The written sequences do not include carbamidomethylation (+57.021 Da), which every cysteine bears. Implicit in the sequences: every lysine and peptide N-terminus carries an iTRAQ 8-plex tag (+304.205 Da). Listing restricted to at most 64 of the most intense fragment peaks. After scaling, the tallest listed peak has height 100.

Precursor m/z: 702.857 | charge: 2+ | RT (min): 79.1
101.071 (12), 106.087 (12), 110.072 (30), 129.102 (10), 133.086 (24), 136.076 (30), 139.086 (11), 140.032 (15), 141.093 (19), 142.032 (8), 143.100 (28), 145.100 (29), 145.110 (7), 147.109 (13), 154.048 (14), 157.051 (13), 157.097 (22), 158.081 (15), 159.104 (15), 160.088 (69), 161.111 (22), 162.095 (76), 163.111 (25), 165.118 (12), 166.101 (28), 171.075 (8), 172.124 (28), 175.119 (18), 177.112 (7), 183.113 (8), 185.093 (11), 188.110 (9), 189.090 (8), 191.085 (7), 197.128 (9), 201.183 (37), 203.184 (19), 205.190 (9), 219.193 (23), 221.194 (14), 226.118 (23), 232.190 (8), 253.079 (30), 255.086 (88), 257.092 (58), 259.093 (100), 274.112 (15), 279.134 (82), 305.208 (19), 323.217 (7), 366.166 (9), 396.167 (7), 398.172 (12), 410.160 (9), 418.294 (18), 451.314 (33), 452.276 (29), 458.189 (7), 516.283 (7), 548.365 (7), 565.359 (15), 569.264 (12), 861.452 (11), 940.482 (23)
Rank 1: FLCTGGVSPY
Conf.: tentative
Neutral mass: 1403.699 Da
Fragment annotation:
101.071 12 n/a
106.087 12 n/a
110.072 30 n/a
129.102 10 n/a
133.086 24 n/a
136.076 30 imm. Y
139.086 11 n/a
140.032 15 n/a
141.093 19 n/a
142.032 8 n/a
143.100 28 n/a
145.100 29 n/a
145.110 7 n/a
147.109 13 n/a
154.048 14 n/a
157.051 13 n/a
157.097 22 n/a
158.081 15 n/a
159.104 15 n/a
160.088 69 n/a
161.111 22 n/a
162.095 76 n/a
163.111 25 n/a
165.118 12 n/a
166.101 28 n/a
171.075 8 n/a
172.124 28 n/a
175.119 18 n/a
177.112 7 n/a
183.113 8 n/a
185.093 11 n/a
188.110 9 n/a
189.090 8 n/a
191.085 7 n/a
197.128 9 n/a
201.183 37 n/a
203.184 19 n/a
205.190 9 n/a
219.193 23 n/a
221.194 14 n/a
226.118 23 n/a
232.190 8 n/a
253.079 30 n/a
255.086 88 n/a
257.092 58 n/a
259.093 100 n/a
274.112 15 n/a
279.134 82 y2
305.208 19 n/a
323.217 7 n/a
366.166 9 y3
396.167 7 n/a
398.172 12 n/a
410.160 9 n/a
418.294 18 n/a
451.314 33 n/a
452.276 29 b1
458.189 7 n/a
516.283 7 n/a
548.365 7 n/a
565.359 15 b2
569.264 12 n/a
861.452 11 n/a
940.482 23 b6

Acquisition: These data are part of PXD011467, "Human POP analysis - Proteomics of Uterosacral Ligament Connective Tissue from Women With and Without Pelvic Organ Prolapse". Organism of origin: Homo sapiens. Experimental condition: material: uterosacral ligament connective tissue. Cleaved with trypsin. The experiment used Q Exactive as its mass spectrometer.